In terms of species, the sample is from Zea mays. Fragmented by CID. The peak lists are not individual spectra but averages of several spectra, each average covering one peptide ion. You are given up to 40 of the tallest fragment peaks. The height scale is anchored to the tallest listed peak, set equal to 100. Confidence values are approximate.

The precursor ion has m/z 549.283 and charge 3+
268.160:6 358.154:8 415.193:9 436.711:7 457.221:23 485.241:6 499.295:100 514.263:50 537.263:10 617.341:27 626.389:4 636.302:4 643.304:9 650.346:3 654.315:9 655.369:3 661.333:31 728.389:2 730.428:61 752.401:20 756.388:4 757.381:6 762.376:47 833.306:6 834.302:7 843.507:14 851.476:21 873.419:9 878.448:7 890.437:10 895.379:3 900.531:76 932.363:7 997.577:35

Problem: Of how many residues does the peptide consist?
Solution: Residues: 14.

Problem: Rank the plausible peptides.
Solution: EVEVWLQTFGPGQR
How sure: confident

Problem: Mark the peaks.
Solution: b3 358.154 | internal-EVW 415.193 | y8-H2O²⁺ 436.711 | b4 457.221 | y5 514.263 | b5 643.304 | y6 661.333 | a6 728.389 | b6 756.388 | y7 762.376 | y8-NH3 873.419 | y8 890.437

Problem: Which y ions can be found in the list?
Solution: y5, y6, y7 and y8.

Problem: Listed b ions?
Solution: b3, b4, b5 and b6.